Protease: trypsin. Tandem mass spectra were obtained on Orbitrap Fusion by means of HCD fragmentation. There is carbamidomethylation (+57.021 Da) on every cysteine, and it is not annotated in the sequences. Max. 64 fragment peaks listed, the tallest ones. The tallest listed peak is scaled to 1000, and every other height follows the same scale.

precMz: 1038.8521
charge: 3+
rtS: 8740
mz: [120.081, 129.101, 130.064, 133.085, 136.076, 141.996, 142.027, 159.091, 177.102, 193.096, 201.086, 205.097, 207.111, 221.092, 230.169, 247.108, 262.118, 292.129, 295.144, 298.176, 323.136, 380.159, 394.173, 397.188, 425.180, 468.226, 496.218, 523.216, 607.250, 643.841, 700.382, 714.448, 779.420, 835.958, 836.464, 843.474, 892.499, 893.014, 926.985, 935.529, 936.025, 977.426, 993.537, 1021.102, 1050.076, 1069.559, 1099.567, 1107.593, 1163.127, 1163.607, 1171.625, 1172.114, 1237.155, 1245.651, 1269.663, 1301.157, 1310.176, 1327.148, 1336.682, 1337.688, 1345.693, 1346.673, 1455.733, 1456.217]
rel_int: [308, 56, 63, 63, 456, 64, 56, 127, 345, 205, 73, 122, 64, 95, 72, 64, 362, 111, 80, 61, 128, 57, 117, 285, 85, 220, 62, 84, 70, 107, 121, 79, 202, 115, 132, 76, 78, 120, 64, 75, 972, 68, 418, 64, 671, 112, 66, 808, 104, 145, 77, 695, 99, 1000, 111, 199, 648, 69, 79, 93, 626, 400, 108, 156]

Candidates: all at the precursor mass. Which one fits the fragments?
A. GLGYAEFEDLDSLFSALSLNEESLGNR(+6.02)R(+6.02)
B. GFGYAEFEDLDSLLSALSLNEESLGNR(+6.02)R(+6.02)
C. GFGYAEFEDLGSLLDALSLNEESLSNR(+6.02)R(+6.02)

GFGYAEFEDLDSLLSALSLNEESLGNR(+6.02)R(+6.02) (B). In terms of matched b and y ions, the counts are 6 for A, 20 for B and 12 for C.

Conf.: very strong, 99%
What each peak is:
* 120.081 = imm. F
* 136.076 = imm. Y
* 177.102 = a2
* 193.096 = internal-GY-CO
* 201.086 = internal-AE
* 205.097 = b2
* 221.092 = internal-GY
* 262.118 = b3
* 292.129 = internal-GYA
* 397.188 = a4
* 425.180 = b4
* 468.226 = a5
* 496.218 = b5
* 607.250 = b6-H2O
* 643.841 = y11++
* 700.382 = y12++
* 714.448 = y6
* 779.420 = y14++
* 835.958 = y15++
* 836.464 = y15++ 13C
* 843.474 = y7
* 892.499 = y16++
* 936.025 = y17++
* 993.537 = y18++
* 1050.076 = y19++
* 1069.559 = y9-NH3
* 1107.593 = y20++
* 1163.127 = y21-H2O++
* 1163.607 = y21-NH3++
* 1172.114 = y21++
* 1237.155 = y22-NH3++
* 1245.651 = y22++
* 1269.663 = y11-NH3
* 1301.157 = y23-H2O++
* 1310.176 = y23++
* 1336.682 = y24-H2O++
* 1345.693 = y24++
* 1455.733 = y26++